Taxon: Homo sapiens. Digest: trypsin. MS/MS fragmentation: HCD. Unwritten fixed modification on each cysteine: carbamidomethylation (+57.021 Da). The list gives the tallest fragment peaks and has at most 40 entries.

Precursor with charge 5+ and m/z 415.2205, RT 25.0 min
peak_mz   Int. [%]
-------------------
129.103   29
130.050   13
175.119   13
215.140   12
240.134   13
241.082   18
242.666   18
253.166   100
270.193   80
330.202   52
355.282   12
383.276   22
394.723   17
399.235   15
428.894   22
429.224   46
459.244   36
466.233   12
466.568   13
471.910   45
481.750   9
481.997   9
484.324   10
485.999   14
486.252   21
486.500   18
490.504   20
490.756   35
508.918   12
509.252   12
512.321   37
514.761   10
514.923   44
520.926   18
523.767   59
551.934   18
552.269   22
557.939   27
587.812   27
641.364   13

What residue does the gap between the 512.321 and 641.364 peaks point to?
That is a gap of 129.043, so it matches glutamate (E) (residue mass 129.043).

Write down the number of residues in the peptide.
Its length is 16 residues.

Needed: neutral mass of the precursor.
2071.066 Da, i.e. (m/z − 1.00728) × 5.

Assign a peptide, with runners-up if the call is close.
LRLEEEQKEEEERKAR (very strong, 99%)

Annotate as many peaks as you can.
175.12: y1, 253.17: b2-17, 270.19: b2, 330.20: y5^2, 355.28: a3, 383.28: b3, 394.72: y6^2, 399.24: int. RLE, 459.24: y7^2, 484.32: a4, 512.32: b4, 514.76: y8-18^2, 520.93: y12^3, 523.77: y8^2, 587.81: y9^2, 641.36: b5

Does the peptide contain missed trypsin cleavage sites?
Cleavage was missed after R2, K8, R13 and K14, for a total of 4.

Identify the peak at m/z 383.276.
m/z 383.276 is due to b3, that is, the first 3 residues (LRL), charge 1+.

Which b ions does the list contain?
b2, b3, b4 and b5.

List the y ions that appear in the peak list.
y1, y5, y6, y7, y8, y9 and y12.